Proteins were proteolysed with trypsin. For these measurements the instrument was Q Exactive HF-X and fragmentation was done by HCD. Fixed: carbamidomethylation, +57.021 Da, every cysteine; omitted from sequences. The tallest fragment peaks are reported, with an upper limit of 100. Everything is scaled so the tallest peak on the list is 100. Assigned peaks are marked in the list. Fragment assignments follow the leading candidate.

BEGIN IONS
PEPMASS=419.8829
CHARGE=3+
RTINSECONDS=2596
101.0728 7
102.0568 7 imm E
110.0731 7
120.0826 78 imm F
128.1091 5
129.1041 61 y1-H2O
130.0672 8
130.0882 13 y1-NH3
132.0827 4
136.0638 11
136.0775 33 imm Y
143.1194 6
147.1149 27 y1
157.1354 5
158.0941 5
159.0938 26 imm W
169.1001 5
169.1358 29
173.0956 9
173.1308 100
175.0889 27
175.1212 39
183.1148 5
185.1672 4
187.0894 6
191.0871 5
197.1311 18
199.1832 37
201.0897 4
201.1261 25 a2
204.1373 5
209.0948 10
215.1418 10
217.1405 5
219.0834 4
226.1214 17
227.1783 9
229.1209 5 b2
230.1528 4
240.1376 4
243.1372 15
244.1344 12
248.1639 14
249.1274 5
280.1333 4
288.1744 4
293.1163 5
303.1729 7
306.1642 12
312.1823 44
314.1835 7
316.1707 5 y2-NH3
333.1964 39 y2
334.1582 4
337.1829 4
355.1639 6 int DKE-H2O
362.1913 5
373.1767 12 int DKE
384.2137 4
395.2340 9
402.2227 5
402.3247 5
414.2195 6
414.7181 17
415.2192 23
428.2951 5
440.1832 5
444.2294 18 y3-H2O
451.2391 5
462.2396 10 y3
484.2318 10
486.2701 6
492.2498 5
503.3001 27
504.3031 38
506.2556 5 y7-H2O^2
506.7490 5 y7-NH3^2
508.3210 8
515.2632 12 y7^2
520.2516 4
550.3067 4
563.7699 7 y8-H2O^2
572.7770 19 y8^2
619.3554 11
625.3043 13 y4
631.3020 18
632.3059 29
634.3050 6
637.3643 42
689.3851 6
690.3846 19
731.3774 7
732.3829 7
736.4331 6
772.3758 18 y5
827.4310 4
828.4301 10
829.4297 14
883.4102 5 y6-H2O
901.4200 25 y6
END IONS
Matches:
#1 LDKEFYEWK 0.99
Modifications: none
Chemical formula: C61H84N12O17
Calculated mass: 1256.6077 Da
Error: +15.2 ppm
Intensity explained: 34%
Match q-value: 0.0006
Source protein: Two-component system activity regulator YycH (yycH, A0AAW9K5I2)
Protein positions: 80-88
Protein's organism: Carnobacterium maltaromaticum
Observed mass: 1256.627 Da
Residues whose order the peaks leave open: none